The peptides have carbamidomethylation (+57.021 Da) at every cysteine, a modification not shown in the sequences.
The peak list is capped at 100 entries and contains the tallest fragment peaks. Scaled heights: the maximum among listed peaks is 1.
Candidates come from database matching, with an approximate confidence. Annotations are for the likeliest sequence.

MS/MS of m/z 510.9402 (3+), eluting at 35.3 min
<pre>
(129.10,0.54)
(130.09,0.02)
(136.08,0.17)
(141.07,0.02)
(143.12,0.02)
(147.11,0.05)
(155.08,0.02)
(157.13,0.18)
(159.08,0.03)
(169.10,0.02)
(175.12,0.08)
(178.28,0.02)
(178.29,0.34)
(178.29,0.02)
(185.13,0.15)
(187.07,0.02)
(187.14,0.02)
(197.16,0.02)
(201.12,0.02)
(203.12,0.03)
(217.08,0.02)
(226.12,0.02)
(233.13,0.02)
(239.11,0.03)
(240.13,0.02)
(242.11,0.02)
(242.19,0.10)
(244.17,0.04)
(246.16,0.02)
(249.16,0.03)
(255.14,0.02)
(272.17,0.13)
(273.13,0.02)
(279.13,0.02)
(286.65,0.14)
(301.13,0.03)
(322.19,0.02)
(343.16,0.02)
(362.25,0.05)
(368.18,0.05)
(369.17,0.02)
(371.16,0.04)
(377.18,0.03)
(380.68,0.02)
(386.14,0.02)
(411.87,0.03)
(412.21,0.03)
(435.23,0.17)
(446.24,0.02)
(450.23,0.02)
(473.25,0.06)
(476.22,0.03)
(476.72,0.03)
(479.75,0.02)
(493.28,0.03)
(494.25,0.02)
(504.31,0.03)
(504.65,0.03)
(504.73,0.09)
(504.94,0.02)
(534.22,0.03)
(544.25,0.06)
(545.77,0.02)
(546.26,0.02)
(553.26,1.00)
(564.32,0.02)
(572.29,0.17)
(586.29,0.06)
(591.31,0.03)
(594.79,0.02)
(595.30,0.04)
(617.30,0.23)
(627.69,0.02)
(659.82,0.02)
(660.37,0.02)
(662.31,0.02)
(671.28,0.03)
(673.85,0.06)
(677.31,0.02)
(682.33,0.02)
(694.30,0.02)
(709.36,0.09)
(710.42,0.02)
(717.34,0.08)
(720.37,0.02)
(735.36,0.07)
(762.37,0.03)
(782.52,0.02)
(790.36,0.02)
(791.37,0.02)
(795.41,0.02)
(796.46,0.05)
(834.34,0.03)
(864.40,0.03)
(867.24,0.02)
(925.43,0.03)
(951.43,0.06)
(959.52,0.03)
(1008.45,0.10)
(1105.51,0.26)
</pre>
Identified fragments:
m/z 175.12: y1 +R
m/z 272.17: y2 +P
m/z 435.23: y3 +Y
m/z 572.29: y4 +H
m/z 286.65: y4++
m/z 735.36: y5 +Y
m/z 368.18: y5++
m/z 864.40: y6 +E
m/z 951.43: y7 +S
m/z 476.22: y7++
m/z 1008.45: y8 +G
m/z 504.73: y8++
m/z 1105.51: y9 +P
m/z 553.26: y9++
m/z 617.30: y10++ +K
m/z 411.87: y10+++
m/z 673.85: y11++ +L
m/z 709.36: y12++ +A
m/z 473.25: y12+++
m/z 185.13: b2 +LA
m/z 796.46: b8
m/z 959.52: b9 +Y
m/z 255.14: y2-NH3
m/z 544.25: y9-H2O++
m/z 157.13: a2
m/z 504.94: p-H2O+++
m/z 155.08: int(PG)
m/z 217.08: int(SE)
m/z 242.11: int(PGS)
m/z 242.19: int(LK)
m/z 273.13: int(YH-CO)
m/z 301.13: int(YH)
m/z 371.16: int(PGSE)
m/z 534.22: int(PGSEY)
m/z 671.28: int(PGSEYH)
m/z 136.08: imm(Y)
m/z 412.21: y10+++ isotope
m/z 476.72: y7++ isotope
Top hit: LALKPGSEYHYPR (confidence 99%)
PTMs: none
Chemical formula: C71H107N19O19
Calculated mass: 1529.7991 Da
Precursor mass error: -0.2 ppm
Protein: Hydrogenase-2 operon protein HybA (hybA, P0AAJ9)
Taxon: Escherichia coli
Residues the ladder does not order: none

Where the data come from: Taxonomy: Escherichia coli. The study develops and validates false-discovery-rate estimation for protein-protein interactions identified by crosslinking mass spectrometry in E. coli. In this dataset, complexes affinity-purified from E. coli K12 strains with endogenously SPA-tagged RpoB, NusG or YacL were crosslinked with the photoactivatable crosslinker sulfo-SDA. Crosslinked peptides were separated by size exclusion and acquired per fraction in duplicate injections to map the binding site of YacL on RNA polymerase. The digestion used trypsin. Analysis was carried out on Orbitrap Fusion Lumos.